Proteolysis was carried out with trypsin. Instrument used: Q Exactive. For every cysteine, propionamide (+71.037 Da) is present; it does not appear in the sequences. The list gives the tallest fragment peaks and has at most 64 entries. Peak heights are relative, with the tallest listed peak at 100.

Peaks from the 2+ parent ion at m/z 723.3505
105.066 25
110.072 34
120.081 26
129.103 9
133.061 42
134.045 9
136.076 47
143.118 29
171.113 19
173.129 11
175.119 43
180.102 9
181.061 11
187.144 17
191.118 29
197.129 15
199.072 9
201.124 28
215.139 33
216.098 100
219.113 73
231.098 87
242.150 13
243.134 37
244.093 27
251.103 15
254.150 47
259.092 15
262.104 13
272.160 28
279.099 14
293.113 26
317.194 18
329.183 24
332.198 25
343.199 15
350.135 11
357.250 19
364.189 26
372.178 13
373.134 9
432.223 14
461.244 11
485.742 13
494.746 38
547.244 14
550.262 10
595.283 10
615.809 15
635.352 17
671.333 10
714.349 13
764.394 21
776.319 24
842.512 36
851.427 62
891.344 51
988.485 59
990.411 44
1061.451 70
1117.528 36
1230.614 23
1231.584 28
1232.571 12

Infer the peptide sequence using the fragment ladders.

Neutral precursor mass: 1444.686 Da, from m/z 723.3505 at charge 2+.

From the C-terminus, the y series, with water plus one proton (19.018) as its origin:
y1 175.119: +156.101 = R
y3 317.194: +142.075 = maybe A + A
y4 432.223: +115.029 = D
y5 547.244: +115.021 = D
y7 776.319: +229.075 = tentatively D + N, order unknown
y8 891.344: +115.025 = D
y9 990.411: +99.067 = V
y10 1061.451: +71.040 = A
Delta (MH+ - last y): 384.24 = an unresolved gap

The b-ion series, read from the N-terminus, with a start of 1.007 (one proton):
b2 215.139: +214.132 = tentatively L/I + T, order unknown
b3 272.160: +57.021 = G

Across the two ladders, b 272.160 to the complement of y 1061.451: 113.09 = L/I

Partial sequence: [214.132 Da]GLAVD[229.075 Da]DD[142.075 Da]R. I and L are not distinguished.

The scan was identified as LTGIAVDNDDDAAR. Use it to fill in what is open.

214.132: LT, 214.132 by calculation
229.075: ND, 229.070 by calculation
142.075: AA, 142.074 by calculation
Total: 1444.679 Da calculated, 1444.686 Da from the precursor.

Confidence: 99%
Fragment assignments: 175.119 [y1]; 187.144 [a2]; 197.129 [b2-H2O]; 215.139 [b2]; 242.150 [GIA internal]; 254.150 [b3-H2O]; 272.160 [b3]; 317.194 [y3]; 343.199 [TGIA internal]; 373.134 [DDAA internal]; 432.223 [y4]; 547.244 [y5]; 714.349 [precursor-H2O++]; 776.319 [y7]; 891.344 [y8]; 990.411 [y9]; 1061.451 [y10]